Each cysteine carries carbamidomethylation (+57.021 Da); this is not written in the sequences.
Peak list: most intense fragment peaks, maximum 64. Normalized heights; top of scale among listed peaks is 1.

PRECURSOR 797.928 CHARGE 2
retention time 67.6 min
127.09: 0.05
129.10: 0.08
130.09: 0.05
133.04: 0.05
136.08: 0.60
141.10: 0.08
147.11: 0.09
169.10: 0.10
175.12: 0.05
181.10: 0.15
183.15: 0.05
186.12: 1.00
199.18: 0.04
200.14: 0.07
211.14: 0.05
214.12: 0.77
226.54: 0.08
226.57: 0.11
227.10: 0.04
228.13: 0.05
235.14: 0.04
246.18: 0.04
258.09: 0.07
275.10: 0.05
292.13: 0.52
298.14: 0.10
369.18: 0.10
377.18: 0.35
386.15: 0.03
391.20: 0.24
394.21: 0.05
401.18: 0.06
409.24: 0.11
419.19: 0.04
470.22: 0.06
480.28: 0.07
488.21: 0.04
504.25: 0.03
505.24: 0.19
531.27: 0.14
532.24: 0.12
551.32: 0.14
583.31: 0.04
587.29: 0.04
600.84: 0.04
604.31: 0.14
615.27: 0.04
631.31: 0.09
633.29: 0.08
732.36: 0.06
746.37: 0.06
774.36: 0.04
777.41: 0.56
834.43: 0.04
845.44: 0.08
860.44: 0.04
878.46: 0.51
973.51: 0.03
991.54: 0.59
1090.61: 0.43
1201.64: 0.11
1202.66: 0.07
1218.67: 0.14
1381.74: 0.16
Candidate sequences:
  NVYQVITPEAAYVK 99%
Monoisotopic mass: 1593.8403 Da
Organism: Fervidobacterium pennivorans
Measured neutral mass: 1593.841 Da
Order not fixed by the main ion series: N1-V2, P8-E9
Marked peaks: 147.11 y1 | 246.18 y2 | 409.24 y3 | 480.28 y4 | 551.32 y5 | 777.41 y7 | 878.46 y8 | 991.54 y9 | 1090.61 y10 | 1218.67 y11 | 1381.74 y12 | 214.12 b2 | 377.18 b3 | 505.24 b4 | 604.31 b5 | 129.10 y1-H2O | 130.09 y1-NH3 | 860.44 y8-H2O | 1201.64 y11-NH3 | 600.84 y11-H2O 2+ | 488.21 b4-NH3 | 587.29 b5-NH3 | 186.12 a2 | 200.14 int QV-CO | 227.10 int PE | 228.13 int QV | 292.13 int YQ | 298.14 int PEA | 369.18 int PEAA | 391.20 int VYQ | 532.24 int PEAAY | 631.31 int PEAAYV | 136.08 Y immonium

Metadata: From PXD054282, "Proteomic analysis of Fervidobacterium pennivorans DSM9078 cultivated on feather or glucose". In terms of species, the sample is from Fervidobacterium pennivorans DSM 9078. Sample conditions: strain: DSM 9078; genome: CP003260. Proteolysis was carried out with trypsin. The peptides were measured on Orbitrap Exploris 480.